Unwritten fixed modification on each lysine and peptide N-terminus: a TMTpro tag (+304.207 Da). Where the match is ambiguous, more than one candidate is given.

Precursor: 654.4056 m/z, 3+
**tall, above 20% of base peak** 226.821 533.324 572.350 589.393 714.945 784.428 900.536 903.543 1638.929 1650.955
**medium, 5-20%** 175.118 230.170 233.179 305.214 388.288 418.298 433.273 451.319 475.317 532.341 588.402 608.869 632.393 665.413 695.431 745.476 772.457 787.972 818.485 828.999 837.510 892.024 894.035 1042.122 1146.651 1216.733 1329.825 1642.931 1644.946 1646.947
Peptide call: LDVIKPDGQVLR
Posterior probability: 99%
Theoretical neutral mass: 1960.1966 Da
Precursor error: -0.9 ppm
Bond coverage: 9 of 11
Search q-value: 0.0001
Observed mass: 1960.195 Da
Interpreted peaks: y(1) (175.118), tag ion (305.214), b(1) (418.298), b(2) (533.324), y(5) (572.350), b(5)(2+) (589.393), y(8)(2+) (608.869), b(3) (632.393), y(9)(2+) (665.413), b(7)(2+) (695.431), y(10)(2+) (714.945), b(4) (745.476), y(11)(2+) (772.457), y(7) (784.428), b(9)(2+) (787.972), b(10)-17(2+) (828.999), b(10)(2+) (837.510), y(8) (1216.733), y(9) (1329.825)

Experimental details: The protein sample was treated with trypsin for digestion. Spectra from Orbitrap Fusion Lumos.